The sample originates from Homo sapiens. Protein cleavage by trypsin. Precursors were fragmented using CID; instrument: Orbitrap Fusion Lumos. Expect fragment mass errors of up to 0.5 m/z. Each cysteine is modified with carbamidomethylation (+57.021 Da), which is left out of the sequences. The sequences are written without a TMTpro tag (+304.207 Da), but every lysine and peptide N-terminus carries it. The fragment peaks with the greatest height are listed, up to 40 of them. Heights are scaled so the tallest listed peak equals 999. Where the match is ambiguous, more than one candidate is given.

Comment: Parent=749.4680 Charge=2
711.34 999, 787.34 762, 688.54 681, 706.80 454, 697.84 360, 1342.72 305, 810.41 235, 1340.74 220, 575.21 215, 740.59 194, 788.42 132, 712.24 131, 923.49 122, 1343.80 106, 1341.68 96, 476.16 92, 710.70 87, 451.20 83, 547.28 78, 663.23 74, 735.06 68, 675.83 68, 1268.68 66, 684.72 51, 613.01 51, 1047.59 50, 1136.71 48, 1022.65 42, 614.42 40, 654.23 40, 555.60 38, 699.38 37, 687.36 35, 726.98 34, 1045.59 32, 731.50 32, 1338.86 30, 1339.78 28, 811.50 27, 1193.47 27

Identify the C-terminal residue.
K = lysine.

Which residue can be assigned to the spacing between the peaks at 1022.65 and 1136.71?
The gap amounts to 114.06; the matching residue is asparagine (N) at residue mass 114.04.

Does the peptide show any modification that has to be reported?
None.

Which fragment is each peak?
711.34 is y3, 787.34 is b5, 810.41 is y4, 575.21 is b3, 740.59 is precursor-H2O^2, 788.42 is b5 13C, 712.24 is y3 13C, 923.49 is y5, 476.16 is b2, 451.20 is y1, 547.28 is a3, 1047.59 is b7, 1136.71 is y7, 1022.65 is y6, 614.42 is y2, 811.50 is y4 13C

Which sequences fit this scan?
GNVIVPYK - 0.99

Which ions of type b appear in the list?
b2, b3, b5 and b7.

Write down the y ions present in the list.
y1, y2, y3, y4, y5, y6 and y7.

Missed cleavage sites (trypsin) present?
Zero.